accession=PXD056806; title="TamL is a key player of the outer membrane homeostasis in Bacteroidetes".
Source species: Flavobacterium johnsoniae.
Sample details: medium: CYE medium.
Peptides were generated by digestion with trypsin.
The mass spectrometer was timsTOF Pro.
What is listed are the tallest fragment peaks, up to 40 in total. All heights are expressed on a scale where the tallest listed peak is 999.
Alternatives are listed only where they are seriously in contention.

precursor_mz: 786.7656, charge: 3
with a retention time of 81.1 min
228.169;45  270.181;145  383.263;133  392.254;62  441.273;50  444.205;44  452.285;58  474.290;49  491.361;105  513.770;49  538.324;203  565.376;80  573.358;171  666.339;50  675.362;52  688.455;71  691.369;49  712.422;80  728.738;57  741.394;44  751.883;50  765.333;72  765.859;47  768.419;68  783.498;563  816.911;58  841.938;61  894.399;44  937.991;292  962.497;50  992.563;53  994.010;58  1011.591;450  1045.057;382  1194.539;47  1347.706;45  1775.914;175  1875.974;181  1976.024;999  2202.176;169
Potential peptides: {"GVIITVENFDKMPMPIVLDVK": "secure"}
Mods: none | Molecular formula: C108H180N24O30S2 | Bond coverage: 10 of 20 | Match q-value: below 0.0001 | Residues the ladder does not order: G1-V2, N8-M12, P13-M14, P15-I16, L18-K21
Annotation: 228.17 y2-H2O+; 270.18 b3+; 383.26 b4+; 392.25 y7++; 441.27 int IVLD; 444.21 int TVEN; 474.29 y4+; 538.32 int PIVLD; 565.38 b6-H2O+; 573.36 y5+; 712.42 b7+; 783.50 y7+; 937.99 y16++; 1011.59 y9+; 1045.06 y18++; 1347.71 b12+; 1775.91 y15+; 1976.02 y17+; 2202.18 y19+